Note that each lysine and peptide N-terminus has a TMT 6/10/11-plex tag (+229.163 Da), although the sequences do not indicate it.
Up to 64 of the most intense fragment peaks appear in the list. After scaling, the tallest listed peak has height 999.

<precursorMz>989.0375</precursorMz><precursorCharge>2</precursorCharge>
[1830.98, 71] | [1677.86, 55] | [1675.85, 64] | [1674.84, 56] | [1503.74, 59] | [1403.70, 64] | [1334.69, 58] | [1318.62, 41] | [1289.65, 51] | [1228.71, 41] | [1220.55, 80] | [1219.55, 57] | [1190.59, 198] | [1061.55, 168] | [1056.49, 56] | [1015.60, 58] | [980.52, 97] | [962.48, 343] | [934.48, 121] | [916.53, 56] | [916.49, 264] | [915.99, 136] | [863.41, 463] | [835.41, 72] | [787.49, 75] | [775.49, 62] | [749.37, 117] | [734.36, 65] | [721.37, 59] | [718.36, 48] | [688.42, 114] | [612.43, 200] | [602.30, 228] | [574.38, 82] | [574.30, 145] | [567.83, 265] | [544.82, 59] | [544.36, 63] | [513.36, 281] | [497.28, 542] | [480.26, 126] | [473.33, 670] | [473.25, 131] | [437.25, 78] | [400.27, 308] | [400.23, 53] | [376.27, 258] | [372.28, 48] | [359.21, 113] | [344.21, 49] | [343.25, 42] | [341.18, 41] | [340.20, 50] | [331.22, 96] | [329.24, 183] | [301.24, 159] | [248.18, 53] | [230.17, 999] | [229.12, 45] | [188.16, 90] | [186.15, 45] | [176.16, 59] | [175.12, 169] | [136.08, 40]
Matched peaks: y1 (376.27) | y2 (473.33) | y3 (574.38) | y4 (688.42) | y5 (787.49) | y6 (916.53) | y7 (1015.60) | y9 (1228.71) | b1 (359.21) | b2 (473.25) | b3 (602.30) | b4 (749.37) | b5 (863.41) | b6 (962.48) | b7 (1061.55) | b8 (1190.59) | b9 (1289.65) | b10 (1403.70) | a1 (331.22) | a3 (574.30) | a4 (721.37) | a5 (835.41) | a6 (934.48) | parent-NH3 2+ (980.52) | cleaved tag (230.17)
Ranked matches:
1. ENEFNVVEVNTPK	0.99
Modifications: only the fixed ones | Molecular formula: C82[13C]8H143N19[15N]2O28 | Theoretical neutral mass: 1976.0621 Da | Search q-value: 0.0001 | From protein: Nucleoplasmin-like protein (Nlp, Q27415) | Location: 45-57 | Observed mass: 1976.060 Da

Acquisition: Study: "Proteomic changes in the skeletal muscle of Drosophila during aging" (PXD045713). Species of origin: Drosophila melanogaster. Recorded for this sample: run type: fraction series; strain: w1118; material: thorax (skeletal muscle), male; mixed conditions: age 1 week and 8 weeks; fraction: 6. The protease here was trypsin. Precursors were fragmented using HCD; instrument: Orbitrap Fusion.